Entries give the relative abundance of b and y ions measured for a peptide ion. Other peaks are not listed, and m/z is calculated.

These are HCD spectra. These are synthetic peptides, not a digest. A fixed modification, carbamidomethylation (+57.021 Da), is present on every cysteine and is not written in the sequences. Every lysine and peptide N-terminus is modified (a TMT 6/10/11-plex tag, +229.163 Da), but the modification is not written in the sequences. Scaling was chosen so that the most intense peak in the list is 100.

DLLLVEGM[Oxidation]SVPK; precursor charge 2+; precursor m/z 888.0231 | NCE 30
345.197 13 b1
376.276 5 y1
458.281 15 b2
473.328 100 y2
571.365 29 b3
572.397 8 y3
659.429 7 y4
684.449 31 b4
783.518 28 b5
806.464 2 y5
863.486 12 y6
912.560 20 b6
969.582 6 b7
992.528 12 y7
1091.597 6 y8
1116.617 3 b8
1203.649 6 b9
1204.681 7 y9
1302.718 10 b10
1317.765 2 y10
1430.849 1 y11

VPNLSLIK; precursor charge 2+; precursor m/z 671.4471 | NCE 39
329.239 100 b1
376.276 39 y1
489.360 24 y2
540.334 4 b3
602.444 13 y3
653.418 5 b4
689.476 20 y4
740.450 5 b5
802.560 8 y5
853.534 6 b6
916.603 6 y6
966.619 5 b7
1013.656 79 y7

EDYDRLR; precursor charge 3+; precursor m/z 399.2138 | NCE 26
175.119 13 y1
222.656 29 y3++
280.169 1 y4++
288.203 8 y2
359.213 7 b1
361.701 100 y5++
419.214 7 y6++
444.304 2 y3
454.719 17 b5++
474.240 80 b2
511.261 4 b6++
637.303 7 b3
752.330 17 b4

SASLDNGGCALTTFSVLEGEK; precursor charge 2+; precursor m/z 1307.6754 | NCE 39
317.202 34 b1
376.276 64 y1
388.239 38 b2
475.271 57 b3
505.318 19 y2
562.340 86 y3
588.355 21 b4
691.382 40 y4
703.382 100 b5
804.466 46 y5
817.425 24 b6
874.447 13 b7
903.535 14 y6
931.468 13 b8
990.567 29 y7
1091.499 27 b9
1137.635 16 y8
1162.536 30 b10
1238.683 12 y9
1275.620 19 b11
1339.731 17 y10
1376.668 11 b12
1452.815 7 y11
1523.852 5 y12

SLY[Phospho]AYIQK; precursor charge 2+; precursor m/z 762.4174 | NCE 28
317.202 93 b1
376.276 100 y1
430.286 41 b2
504.334 81 y2
617.418 33 y3
673.316 26 b3
744.353 24 b4
780.482 20 y4
851.519 19 y5
907.416 19 b5
1020.500 18 b6
1094.548 11 y6
1148.559 15 b7
1207.633 9 y7

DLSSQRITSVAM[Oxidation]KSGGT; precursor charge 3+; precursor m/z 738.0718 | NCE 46
120.066 5 y1
177.087 2 y2
345.197 100 b1
458.281 38 b2
458.756 20 b6++
515.298 4 b7++
545.313 48 b3
565.822 3 b8++
609.338 13 b9++
632.345 35 b4
658.872 9 b10++
678.398 12 y5
694.391 10 b11++
760.404 20 b5
896.471 3 y7
916.505 6 b6
946.537 4 b13++
1018.564 7 b15++
1130.637 3 b8
1217.669 3 b9
1316.737 4 b10